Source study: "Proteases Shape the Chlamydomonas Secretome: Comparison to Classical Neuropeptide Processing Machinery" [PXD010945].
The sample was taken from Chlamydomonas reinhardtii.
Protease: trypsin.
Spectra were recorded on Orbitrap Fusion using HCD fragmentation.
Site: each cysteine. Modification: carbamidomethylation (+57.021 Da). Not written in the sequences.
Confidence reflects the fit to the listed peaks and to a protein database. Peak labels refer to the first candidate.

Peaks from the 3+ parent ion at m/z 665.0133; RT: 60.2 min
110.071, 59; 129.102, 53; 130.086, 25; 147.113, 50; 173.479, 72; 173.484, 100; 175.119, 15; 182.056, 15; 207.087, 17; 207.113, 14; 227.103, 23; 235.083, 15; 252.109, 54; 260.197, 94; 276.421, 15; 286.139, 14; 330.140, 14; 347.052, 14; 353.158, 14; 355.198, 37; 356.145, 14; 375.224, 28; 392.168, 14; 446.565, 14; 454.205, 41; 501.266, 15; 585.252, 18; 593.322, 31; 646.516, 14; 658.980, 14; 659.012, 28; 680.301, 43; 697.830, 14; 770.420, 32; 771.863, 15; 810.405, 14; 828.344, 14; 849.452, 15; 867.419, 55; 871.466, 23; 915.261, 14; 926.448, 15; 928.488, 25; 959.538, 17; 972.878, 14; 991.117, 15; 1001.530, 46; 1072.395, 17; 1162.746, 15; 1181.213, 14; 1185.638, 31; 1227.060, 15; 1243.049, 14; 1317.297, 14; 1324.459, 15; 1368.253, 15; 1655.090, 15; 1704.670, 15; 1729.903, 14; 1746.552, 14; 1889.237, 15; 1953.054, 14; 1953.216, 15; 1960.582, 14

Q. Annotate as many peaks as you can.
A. 147.113 y1, 260.197 y2, 375.224 y3, 959.538 y8, 1185.638 y10, 593.322 y10^2+, 770.420 y13^2+, 871.466 y15^2+, 928.488 y16^2+, 252.109 b2, 353.158 b3, 454.205 b4, 680.301 b6, 867.419 b15^2+, 129.102 y1-18, 130.086 y1-17, 235.083 b2-17, 659.012 prec-18^3+, 227.103 int(PE), 355.198 int(PEK), 356.145 int(PEE), 585.252 int(PEEQT), 110.071 immonium H

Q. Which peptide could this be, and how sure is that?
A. HNTTPEKPEEQTIIDLK
Confidence: confident
Other possibilities: none found

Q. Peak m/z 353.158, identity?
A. What appears at m/z 353.158 is b3, namely the first 3 residues (HNT), charge 1+.

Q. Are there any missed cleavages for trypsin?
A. There are none.